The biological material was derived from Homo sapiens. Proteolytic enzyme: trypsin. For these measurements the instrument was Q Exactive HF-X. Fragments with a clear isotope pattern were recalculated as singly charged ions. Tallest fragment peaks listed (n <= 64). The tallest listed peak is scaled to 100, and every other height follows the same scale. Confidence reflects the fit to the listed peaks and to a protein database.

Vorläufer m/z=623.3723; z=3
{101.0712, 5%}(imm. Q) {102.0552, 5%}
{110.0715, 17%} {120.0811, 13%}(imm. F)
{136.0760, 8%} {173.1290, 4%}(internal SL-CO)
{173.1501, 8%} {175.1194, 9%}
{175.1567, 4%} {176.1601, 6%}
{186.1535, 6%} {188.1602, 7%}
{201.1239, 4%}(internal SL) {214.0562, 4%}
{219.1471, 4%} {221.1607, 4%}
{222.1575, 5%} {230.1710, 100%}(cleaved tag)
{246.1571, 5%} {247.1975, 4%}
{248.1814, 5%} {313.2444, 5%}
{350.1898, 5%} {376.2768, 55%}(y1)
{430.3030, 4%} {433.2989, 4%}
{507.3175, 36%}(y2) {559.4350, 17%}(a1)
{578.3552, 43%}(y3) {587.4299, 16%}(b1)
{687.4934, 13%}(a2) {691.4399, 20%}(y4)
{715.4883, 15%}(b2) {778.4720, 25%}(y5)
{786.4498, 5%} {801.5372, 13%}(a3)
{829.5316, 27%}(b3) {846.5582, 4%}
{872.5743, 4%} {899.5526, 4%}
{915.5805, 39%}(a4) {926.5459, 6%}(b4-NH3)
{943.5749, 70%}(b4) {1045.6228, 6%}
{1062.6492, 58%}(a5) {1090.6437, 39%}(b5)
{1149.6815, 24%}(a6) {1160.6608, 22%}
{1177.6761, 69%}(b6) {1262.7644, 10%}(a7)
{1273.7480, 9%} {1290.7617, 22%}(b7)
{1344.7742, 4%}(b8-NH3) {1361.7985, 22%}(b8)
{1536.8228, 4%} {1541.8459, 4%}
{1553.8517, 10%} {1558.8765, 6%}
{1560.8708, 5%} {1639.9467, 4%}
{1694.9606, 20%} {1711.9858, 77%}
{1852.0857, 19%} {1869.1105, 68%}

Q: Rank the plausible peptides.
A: (+229.16)-K(+229.16)QNNFSLAMK(+229.16) 99%

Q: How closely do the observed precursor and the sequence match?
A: That is an error of -0.4 ppm, since the calculated m/z is 623.3726.